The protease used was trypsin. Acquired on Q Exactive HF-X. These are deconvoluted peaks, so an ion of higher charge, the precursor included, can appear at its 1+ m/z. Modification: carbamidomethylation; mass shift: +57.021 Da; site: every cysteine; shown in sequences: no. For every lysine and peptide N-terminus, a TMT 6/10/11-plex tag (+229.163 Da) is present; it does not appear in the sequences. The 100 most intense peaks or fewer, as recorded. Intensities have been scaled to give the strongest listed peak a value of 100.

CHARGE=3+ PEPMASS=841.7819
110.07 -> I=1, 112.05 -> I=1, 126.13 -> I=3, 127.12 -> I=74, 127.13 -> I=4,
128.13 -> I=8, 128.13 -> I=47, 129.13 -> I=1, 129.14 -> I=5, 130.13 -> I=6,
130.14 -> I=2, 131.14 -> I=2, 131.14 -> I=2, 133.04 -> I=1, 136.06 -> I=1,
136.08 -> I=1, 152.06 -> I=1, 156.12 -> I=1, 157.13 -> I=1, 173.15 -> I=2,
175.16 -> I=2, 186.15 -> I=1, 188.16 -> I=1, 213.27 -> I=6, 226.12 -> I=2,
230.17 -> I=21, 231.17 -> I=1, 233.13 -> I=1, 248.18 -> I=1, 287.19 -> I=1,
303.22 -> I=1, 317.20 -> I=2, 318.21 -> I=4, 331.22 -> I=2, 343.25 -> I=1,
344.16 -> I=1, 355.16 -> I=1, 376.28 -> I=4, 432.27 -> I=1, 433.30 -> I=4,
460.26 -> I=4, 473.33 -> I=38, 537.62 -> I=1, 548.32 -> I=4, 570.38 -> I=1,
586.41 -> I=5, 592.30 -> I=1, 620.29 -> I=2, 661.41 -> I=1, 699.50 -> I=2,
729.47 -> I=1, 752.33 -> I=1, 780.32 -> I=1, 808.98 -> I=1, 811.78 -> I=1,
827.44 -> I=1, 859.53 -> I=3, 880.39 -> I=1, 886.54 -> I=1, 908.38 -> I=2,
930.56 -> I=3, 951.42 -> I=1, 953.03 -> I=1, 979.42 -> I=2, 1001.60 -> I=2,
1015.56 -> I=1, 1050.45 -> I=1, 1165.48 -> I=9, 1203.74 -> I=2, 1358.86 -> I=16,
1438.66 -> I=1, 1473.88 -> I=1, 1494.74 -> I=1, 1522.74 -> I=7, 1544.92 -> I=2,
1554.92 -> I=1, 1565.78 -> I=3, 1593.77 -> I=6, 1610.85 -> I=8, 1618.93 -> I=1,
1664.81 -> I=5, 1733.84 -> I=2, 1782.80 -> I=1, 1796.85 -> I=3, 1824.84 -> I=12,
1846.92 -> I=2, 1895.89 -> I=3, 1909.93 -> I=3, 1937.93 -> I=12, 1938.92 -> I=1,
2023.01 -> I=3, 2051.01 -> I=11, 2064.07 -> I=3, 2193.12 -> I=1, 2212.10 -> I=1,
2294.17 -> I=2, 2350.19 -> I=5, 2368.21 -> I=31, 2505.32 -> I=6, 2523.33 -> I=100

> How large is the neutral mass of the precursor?
2522.324 Da, the result of (m/z minus 1.00728) times 3.

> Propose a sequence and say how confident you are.
1. TECCQAADKAACLLPK (almost certain, 99%)

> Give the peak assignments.
y1 at 376.28 | y2 at 473.33 | y3 at 586.41 | y4 at 699.50 | y5 at 859.53 | y6 at 930.56 | y7 at 1001.60 | y8 at 1358.86 | y9 at 1473.88 | y10 at 1544.92 | y14 at 2064.07 | y15 at 2193.12 | b1 at 331.22 | b2 at 460.26 | b3 at 620.29 | b4 at 780.32 | b5 at 908.38 | b6 at 979.42 | b7 at 1050.45 | b8 at 1165.48 | b9 at 1522.74 | b10 at 1593.77 | b11 at 1664.81 | b12 at 1824.84 | b13 at 1937.93 | b14 at 2051.01 | a1 at 303.22 | a2 at 432.27 | a3 at 592.30 | a4 at 752.33 | a5 at 880.39 | a6 at 951.42 | a9 at 1494.74 | a10 at 1565.78 | a12 at 1796.85 | a13 at 1909.93 | a14 at 2023.01 | precursor at 2523.33 | imm C(cam) at 133.04 | intact tag at 230.17 | tag reporter at 126.13 | tag reporter at 127.12 | tag reporter at 127.13 | tag reporter at 128.13 | tag reporter at 128.13 | tag reporter at 129.13 | tag reporter at 129.14 | tag reporter at 130.13 | tag reporter at 130.14 | tag reporter at 131.14 | tag reporter at 131.14 | intact tag 13C at 231.17 | b13 13C at 1938.92

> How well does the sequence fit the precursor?
From the calculated m/z, 841.7827, an error of -1.0 ppm follows.

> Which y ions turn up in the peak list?
y1, y2, y3, y4, y5, y6, y7, y8, y9, y10, y14 and y15.